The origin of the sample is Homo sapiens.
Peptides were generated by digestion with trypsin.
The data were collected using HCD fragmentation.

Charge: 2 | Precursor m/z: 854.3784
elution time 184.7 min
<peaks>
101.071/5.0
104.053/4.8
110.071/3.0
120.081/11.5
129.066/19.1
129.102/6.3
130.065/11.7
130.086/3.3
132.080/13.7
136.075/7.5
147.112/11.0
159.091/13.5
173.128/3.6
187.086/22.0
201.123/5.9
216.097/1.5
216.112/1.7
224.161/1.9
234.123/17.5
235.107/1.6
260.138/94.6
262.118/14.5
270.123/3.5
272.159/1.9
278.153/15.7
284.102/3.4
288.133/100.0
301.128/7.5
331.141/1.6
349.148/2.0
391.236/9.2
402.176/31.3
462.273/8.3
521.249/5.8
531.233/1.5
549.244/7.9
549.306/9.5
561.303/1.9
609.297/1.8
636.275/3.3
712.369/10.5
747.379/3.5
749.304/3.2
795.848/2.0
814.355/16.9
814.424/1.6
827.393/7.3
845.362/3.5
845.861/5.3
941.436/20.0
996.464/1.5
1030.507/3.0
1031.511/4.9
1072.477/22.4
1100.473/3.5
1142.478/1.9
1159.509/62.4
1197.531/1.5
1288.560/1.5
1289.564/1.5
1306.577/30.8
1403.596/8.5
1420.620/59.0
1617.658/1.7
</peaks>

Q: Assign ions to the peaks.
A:
147.112: y1 +K
278.153: y2 +M
391.236: y3 +L
462.273: y4 +A
549.306: y5 +S
712.369: y6 +Y
827.393: y7 +D
941.436: y8 +N
1072.477: y9 +M
1159.509: y10 +S
1306.577: y11 +F
1420.620: y12 +N
288.133: b2 +TW
402.176: b3 +N
549.244: b4 +F
636.275: b5 +S
129.102: y1-H2O
130.086: y1-NH3
1142.478: y10-NH3
1288.560: y11-H2O
1403.596: y12-NH3
270.123: b2-H2O
531.233: b4-H2O
749.304: b6-H2O
260.138: a2
521.249: a4
845.861: precursor-NH3(2+)
234.123: internal-NF-CO
235.107: internal-FS
262.118: internal-NF
272.159: internal-SAL
301.128: internal-WN
331.141: internal-NFS-H2O
349.148: internal-NFS
104.053: immonium M
120.081: immonium F
136.075: immonium Y
159.091: immonium W
1289.564: y11-H2O 13C

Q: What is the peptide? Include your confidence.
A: TWNFSMNDYSALMK, probability 99%